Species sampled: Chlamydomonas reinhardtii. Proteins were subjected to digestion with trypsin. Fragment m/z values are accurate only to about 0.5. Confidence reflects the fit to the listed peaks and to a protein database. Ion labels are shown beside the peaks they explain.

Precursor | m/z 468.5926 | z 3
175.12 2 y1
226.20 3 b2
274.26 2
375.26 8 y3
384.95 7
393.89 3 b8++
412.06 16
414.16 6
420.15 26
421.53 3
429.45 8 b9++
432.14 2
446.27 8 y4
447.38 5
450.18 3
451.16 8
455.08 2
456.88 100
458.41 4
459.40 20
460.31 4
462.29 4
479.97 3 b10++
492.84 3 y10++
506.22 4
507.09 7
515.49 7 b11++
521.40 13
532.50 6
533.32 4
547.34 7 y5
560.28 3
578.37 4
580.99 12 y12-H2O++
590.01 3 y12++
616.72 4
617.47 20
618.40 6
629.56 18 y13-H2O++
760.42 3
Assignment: KPPPPPTAATAAER (confidence 0.99)
Mods: none
Chemical formula: C62H102N18O19
Mass error: -0.6 ppm
Matched intensity: 23%
Backbone bonds with an ion: 7 of 13
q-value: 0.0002
Species: Chlamydomonas reinhardtii
Observed mass: 1402.756 Da